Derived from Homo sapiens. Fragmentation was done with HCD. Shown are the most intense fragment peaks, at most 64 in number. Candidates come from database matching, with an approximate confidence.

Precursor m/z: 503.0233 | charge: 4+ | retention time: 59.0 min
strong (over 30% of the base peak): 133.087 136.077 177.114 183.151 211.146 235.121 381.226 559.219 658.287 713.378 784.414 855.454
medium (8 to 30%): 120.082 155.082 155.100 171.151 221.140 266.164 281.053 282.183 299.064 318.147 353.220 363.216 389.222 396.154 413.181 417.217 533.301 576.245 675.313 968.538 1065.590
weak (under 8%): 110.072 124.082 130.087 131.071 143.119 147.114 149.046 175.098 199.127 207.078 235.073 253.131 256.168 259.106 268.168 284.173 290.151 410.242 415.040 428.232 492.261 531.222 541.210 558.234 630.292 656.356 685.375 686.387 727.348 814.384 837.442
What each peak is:
110.072 imm. H
120.082 imm. F
130.087 y1-NH3
136.077 imm. Y
147.114 y1
155.082 PG internal
183.151 LP-CO internal
211.146 LP internal
235.121 PH internal
256.168 VVG internal
259.106 b3
266.164 y2-H2O
268.168 GLP internal
282.183 PLA internal
284.173 y2
318.147 PGY internal
353.220 PLAA internal
363.216 y3-H2O
381.226 y3
396.154 b5-NH3
410.242 PLAAG internal
413.181 b5
417.217 PGYV internal
428.232 y8++
492.261 y4-NH3
533.301 y10++
558.234 b6-H2O
559.219 b6-NH3
576.245 b6
656.356 y5
658.287 b7-NH3
675.313 b7
713.378 y6
784.414 y7
814.384 b9-NH3
855.454 y8
968.538 y9
1065.590 y10
Peptide call: SGNPGYVVGLPLAAGFQPHK (0.99)
Chemical formula: C93H141N25O25 | Theoretical neutral mass: 2008.0530 Da | Precursor error: +5.5 ppm | Bond coverage: 13 of 19 | Source protein: Tectonic-1 (TCTN1, Q2MV58) | Residues: 377-396 | Precursor neutral mass: 2008.064 Da | Order taken from the database: S1-N3, P4-G5, V8-L10, F16-Q17